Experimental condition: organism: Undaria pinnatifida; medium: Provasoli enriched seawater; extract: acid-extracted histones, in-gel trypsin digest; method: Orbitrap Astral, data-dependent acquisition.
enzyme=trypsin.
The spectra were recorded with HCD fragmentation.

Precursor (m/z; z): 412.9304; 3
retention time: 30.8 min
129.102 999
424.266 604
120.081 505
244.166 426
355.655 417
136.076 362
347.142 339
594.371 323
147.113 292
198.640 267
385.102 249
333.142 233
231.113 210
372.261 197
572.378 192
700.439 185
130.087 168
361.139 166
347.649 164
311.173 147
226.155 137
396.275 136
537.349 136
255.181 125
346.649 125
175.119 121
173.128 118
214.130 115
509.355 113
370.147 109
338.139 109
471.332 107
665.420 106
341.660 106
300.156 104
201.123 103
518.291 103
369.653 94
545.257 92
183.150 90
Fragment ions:
* 147.113 = y1
* 244.166 = y2
* 372.261 = y3
* 471.332 = y4
* 572.378 = y5
* 700.439 = y7
* 214.130 = b2
* 424.266 = b4
* 537.349 = b5
* 594.371 = b6
* 129.102 = y1-H2O
* 130.087 = y1-NH3
* 226.155 = y2-H2O
* 396.275 = a4
* 509.355 = a5
Match: GRPLLGATVKPK
Confidence in the match: 99%
Modified residues: none
Formula: C56H101N17O14
Mass error: -1.6 ppm
Cleavages seen: 9 of 11
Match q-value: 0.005
Peptide ends: one end was not made by the enzyme